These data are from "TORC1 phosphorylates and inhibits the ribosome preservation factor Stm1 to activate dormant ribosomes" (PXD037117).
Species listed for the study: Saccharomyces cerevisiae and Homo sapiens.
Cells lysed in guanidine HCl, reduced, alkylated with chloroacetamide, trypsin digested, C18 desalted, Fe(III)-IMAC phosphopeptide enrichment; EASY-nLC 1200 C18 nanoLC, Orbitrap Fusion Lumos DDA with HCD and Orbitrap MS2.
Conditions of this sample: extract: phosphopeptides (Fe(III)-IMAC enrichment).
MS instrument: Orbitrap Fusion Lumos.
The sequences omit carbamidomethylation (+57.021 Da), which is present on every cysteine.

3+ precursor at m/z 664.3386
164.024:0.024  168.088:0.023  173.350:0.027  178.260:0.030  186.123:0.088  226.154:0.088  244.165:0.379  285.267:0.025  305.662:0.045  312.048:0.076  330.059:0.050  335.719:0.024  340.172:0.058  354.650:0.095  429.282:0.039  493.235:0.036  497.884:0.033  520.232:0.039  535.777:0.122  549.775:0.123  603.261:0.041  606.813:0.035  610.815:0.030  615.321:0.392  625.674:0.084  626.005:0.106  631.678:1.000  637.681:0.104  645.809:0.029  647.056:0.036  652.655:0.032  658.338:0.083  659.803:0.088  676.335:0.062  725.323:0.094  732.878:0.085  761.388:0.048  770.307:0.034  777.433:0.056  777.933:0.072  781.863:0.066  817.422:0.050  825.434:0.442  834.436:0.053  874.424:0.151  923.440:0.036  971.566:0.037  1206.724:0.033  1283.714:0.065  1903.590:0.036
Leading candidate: RNS[Phospho]NRPGSAANIMIGKPK, probability 99%
Mods: phosphorylation on S3; Elemental formula: C79H140N29O27PS; Calculated mass: 1989.9932 Da; Mass error: +0.4 ppm; Matched intensity: 66%; Order not fixed by the main ion series: R1-S3, N4-R5, P6-A9, A10-N11, G15-K16, P17-K18
Ion assignments:
mz,ion
186.123,internal GK
226.154,y2-H2O
244.165,y2
305.662,b5-H3PO4(2+)
340.172,b3-H3PO4
354.650,b5(2+)
429.282,y4
603.261,b11(2+)
610.815,b12-H3PO4(2+)
631.678,prec-H3PO4(3+)
658.338,prec-H2O(3+)
659.803,b12(2+)
676.335,b13-H3PO4(2+)
725.323,b13(2+)
732.878,b14-H3PO4(2+)
761.388,b15-H3PO4(2+)
777.433,y15(2+)
777.933,y15(2+)+i
781.863,b14(2+)
825.434,b16-H3PO4(2+)
874.424,b16(2+)
971.566,y9
1283.714,y13